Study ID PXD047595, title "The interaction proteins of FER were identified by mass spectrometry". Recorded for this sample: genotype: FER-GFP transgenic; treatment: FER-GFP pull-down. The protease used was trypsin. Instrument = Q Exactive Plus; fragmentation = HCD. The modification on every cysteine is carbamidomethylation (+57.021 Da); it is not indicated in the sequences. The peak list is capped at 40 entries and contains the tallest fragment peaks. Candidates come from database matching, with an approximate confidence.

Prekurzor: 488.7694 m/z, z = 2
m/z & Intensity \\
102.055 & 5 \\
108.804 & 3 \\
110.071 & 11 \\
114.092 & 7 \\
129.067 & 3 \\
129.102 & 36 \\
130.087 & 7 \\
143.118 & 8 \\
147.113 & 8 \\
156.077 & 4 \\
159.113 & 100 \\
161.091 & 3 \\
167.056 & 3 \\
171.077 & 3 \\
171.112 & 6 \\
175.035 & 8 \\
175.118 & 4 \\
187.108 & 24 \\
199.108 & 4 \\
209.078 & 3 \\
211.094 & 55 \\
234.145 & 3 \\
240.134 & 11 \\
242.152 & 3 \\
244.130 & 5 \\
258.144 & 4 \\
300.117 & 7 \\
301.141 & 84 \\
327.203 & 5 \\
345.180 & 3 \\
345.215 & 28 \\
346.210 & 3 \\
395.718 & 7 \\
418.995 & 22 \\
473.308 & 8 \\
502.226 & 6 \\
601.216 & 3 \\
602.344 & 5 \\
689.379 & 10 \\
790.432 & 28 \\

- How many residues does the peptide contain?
  The peptide is 9 residues long.

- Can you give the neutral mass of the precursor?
  Evaluating 2 × (m/z − 1.00728) gives 975.524 Da.

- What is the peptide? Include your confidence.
  SVTSEKPTK
Match confidence: 99%

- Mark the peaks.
  102.055 -> immonium E; 129.102 -> y1-H2O+; 130.087 -> y1-NH3+; 147.113 -> y1+; 159.113 -> a2+; 171.112 -> int PT-CO; 187.108 -> b2+; 199.108 -> int PT; 240.134 -> int EK-H2O; 258.144 -> int EK; 327.203 -> y3-H2O+; 345.215 -> y3+; 395.718 -> y7++; 473.308 -> y4+; 602.344 -> y5+; 689.379 -> y6+; 790.432 -> y7+

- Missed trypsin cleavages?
  No site was missed.

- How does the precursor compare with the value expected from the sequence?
  Using the theoretical m/z of 488.7691, one obtains an error of +0.6 ppm.

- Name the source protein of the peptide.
  2-C-methyl-D-erythritol 2,4-cyclodiphosphate synthase, chloroplastic (ISPF, Q9CAK8), residues 63 to 71; number of other genes with the same peptide: 2.